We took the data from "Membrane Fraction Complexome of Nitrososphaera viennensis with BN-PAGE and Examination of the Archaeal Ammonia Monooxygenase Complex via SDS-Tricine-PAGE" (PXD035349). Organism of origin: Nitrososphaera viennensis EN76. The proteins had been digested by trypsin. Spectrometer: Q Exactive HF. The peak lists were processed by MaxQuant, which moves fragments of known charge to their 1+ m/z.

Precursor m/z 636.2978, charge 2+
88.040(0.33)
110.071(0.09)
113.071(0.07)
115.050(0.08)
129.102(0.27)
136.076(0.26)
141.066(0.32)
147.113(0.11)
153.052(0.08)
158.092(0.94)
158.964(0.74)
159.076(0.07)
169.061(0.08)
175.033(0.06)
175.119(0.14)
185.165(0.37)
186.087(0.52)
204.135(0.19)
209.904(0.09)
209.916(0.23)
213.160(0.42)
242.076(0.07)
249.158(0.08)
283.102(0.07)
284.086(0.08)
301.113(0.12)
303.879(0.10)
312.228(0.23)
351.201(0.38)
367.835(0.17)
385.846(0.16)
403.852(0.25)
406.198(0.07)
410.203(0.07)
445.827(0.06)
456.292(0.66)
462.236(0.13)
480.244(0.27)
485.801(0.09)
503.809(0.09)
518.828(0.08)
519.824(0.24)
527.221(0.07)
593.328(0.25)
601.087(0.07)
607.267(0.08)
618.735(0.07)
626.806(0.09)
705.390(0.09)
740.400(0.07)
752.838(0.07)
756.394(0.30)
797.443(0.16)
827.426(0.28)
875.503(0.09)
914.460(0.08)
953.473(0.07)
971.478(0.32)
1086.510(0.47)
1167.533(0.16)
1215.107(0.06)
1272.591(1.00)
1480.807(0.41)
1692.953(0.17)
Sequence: NADGSAYIEFGK
How sure: near certain
Other candidates: none
Error: -1.5 ppm; Cleavages seen: 10 of 11; Protein match: Exosome complex component Rrp41 (ecx1, A0A060HEZ9); Order taken from the database: N1-A2
Ion assignments:
immonium D	88.040
y1-H2O	129.102
immonium Y	136.076
y1	147.113
a2	158.092
b2-NH3	169.061
b2	186.087
y2	204.135
b3-H2O	283.102
b3-NH3	284.086
b3	301.113
y3	351.201
internal YIE	406.198
y4-H2O	462.236
y4	480.244
y5	593.328
y6	756.394
y7	827.426
y8	914.460
y9-H2O	953.473
y9	971.478
y10	1086.510